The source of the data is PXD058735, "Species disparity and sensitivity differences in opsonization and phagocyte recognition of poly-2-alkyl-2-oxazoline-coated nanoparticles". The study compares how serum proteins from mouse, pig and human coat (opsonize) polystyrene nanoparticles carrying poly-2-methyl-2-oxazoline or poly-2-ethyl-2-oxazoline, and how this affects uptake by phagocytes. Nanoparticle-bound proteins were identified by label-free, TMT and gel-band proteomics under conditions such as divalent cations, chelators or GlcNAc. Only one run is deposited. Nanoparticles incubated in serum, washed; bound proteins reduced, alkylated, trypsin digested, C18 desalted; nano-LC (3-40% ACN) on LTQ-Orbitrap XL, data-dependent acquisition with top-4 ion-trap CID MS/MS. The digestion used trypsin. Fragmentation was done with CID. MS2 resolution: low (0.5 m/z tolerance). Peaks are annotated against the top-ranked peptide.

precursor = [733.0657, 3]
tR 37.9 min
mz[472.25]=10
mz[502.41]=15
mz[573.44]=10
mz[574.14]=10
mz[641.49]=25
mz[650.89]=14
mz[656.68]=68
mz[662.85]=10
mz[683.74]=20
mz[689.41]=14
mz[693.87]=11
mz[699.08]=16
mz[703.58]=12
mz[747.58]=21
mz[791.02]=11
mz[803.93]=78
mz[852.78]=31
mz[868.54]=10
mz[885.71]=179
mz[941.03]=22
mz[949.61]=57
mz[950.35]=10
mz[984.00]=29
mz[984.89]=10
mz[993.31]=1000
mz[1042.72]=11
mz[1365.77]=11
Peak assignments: 993.31 (y17++), 885.71 (y15++), 803.93 (y14++), 984.00 (y17-H2O++), 747.58 (y13++), 1365.77 (y12)
Top candidate: LVSQYLQTVTDFGKDLIEK [0.99]
Modifications: none
Chemical formula: C100H161N23O32
Backbone bonds with an ion: 5 of 18
Organism: Sus scrofa
Observed mass: 2196.175 Da